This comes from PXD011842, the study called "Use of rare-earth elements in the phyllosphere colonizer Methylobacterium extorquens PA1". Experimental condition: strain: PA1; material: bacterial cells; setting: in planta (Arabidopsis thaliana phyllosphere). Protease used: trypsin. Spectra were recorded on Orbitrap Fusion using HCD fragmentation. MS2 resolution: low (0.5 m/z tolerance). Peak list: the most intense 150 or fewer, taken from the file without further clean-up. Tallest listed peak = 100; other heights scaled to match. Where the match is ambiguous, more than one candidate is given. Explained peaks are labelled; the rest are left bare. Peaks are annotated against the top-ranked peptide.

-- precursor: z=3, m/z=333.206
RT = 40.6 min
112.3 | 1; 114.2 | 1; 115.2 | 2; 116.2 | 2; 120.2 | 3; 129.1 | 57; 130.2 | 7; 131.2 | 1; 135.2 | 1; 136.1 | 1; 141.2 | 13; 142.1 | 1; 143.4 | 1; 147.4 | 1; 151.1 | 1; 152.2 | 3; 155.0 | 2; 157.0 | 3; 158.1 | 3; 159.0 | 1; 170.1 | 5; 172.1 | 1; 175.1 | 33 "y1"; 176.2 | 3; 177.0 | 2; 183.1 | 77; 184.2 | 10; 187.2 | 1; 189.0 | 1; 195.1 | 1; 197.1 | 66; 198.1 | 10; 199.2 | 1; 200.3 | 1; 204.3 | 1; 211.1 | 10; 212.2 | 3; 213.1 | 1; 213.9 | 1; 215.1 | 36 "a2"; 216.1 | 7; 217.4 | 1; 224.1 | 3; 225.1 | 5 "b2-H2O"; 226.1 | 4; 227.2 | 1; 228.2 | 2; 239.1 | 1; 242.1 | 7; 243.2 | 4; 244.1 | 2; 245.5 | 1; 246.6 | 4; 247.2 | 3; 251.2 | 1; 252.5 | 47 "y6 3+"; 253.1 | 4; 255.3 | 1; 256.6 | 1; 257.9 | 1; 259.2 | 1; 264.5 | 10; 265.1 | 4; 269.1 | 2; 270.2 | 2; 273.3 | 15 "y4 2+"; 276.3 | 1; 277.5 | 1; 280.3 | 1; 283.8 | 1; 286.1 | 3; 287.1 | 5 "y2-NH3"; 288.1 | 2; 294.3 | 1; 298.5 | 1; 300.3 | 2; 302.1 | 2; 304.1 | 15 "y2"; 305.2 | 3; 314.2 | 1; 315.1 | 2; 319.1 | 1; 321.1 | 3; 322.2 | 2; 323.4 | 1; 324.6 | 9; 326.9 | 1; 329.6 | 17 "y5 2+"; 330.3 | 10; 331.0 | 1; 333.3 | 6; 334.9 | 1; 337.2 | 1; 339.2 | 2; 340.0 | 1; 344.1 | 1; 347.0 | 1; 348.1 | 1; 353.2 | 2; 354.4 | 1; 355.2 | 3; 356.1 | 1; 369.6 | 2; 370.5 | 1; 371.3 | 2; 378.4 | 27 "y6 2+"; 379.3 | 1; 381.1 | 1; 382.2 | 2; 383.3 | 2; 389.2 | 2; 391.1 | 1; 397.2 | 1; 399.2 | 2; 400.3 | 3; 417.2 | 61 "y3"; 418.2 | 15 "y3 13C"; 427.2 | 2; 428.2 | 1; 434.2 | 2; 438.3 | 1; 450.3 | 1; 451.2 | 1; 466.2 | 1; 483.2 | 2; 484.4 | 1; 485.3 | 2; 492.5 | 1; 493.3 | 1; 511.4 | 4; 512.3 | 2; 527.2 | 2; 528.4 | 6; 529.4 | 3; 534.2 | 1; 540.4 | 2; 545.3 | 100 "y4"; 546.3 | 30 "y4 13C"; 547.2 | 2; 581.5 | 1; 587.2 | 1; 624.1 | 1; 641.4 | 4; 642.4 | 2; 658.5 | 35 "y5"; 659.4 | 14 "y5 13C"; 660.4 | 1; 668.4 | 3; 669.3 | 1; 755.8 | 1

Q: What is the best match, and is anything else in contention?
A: ELPIKLER, 99%

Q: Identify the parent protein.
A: CoA ester lyase (BK022_25435, A0A1S1NV59), residues 21 to 28; it is shared, with other genes numbering 2.

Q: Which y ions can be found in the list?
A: y1, y2, y3, y4, y5 and y6.

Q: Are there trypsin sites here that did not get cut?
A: 1 skipped, after K5.

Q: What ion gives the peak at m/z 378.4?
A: At m/z 378.4 the ion is y6 2+, which denotes the last 6 residues (PIKLER), charge 2+.